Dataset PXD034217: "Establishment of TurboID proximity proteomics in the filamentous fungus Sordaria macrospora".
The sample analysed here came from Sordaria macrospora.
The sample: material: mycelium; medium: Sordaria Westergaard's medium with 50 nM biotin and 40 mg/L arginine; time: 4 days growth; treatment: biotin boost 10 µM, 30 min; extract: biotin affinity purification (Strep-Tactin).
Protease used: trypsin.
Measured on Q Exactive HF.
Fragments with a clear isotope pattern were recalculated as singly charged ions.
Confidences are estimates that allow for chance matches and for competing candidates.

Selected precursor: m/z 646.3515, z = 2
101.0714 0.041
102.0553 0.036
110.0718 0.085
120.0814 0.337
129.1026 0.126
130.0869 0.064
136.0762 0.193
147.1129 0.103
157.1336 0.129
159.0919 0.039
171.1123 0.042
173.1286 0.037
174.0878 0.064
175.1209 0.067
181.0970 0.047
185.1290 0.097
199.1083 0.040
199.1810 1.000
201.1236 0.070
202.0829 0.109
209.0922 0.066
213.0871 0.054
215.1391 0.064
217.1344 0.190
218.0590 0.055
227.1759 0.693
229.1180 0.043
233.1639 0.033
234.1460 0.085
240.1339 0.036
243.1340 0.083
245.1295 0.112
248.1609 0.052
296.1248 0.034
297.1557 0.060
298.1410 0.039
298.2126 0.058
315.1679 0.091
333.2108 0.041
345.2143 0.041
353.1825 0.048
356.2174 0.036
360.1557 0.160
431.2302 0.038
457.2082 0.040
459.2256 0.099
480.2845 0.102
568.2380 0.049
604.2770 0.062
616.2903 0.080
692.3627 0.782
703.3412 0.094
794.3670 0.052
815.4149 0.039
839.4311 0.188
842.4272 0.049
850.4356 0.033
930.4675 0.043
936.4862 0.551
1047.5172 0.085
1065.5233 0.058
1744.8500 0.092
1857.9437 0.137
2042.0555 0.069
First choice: LLEPFPDFVSK (almost certain, 99%)
Elemental formula: C63H94N12O17; Monoisotopic mass: 1290.6860 Da; Error: +1.9 ppm; Explained intensity: 69%; Cleavages seen: 8 of 10; Organism: Sordaria macrospora; Neutral mass: 1290.688 Da
Explained peaks: y(1) (147.1129) | y(2) (234.1460) | y(3) (333.2108) | y(4) (480.2845) | y(6) (692.3627) | y(7) (839.4311) | y(8) (936.4862) | y(9) (1065.5233) | b(2) (227.1759) | b(3) (356.2174) | y(1)-H2O (129.1026) | y(1)-NH3 (130.0869) | y(9)-H2O (1047.5172) | a(2) (199.1810) | int PD (213.0871) | int LE-CO (215.1391) | int PF-CO (217.1344) | int LE (243.1340) | int PF (245.1295) | int FPD (360.1557) | int PFPD (457.2082) | int PDFV (459.2256) | int PFPDF (604.2770) | int PFPDFV (703.3412) | Imm-E (102.0553) | Imm-F (120.0814)